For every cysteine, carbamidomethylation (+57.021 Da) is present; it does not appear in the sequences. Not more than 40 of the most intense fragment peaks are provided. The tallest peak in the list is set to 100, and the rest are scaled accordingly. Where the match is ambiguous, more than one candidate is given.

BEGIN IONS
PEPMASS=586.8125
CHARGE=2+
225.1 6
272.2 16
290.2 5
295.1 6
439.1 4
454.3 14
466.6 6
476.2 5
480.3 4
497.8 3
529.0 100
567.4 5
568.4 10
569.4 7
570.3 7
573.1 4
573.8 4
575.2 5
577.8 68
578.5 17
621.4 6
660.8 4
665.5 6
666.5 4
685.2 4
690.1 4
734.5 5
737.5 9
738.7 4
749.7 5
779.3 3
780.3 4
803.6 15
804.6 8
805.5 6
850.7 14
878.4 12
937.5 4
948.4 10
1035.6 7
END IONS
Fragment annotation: 272.2 is y2, 439.1 is y3, 1035.6 is y9, 225.1 is b2, 621.4 is b6, 734.5 is b7, 454.3 is y4-H3PO4, 567.4 is y5-H3PO4, 737.5 is y7-H3PO4, 850.7 is y8-H3PO4, 937.5 is y9-H3PO4, 803.6 is b8-H3PO4, 480.3 is a5, 577.8 is parent-H2O(2+), 804.6 is b8-H3PO4 M+1
Putative peptide: HSLGLLLS[Phospho]PR
ID confidence: 99%
Calculated mass: 1171.6115 Da | Mass error: -0.9 ppm | Intensity explained: 43% | Bond coverage: 5 of 9 | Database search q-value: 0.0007 | Precursor neutral mass: 1171.610 Da | Residues the ladder does not order: L3-L6, P9-R10

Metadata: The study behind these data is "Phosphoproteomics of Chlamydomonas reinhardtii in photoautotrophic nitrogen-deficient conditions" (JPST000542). Sample details: organism: Chlamydomonas reinhardtii; material: cells; medium: photoautotrophic, nitrogen-deficient, air with 5% CO2. The proteins were cleaved with trypsin. The measurements were made on LTQ Orbitrap. Low-resolution MS/MS; allow 0.5 m/z on fragment masses.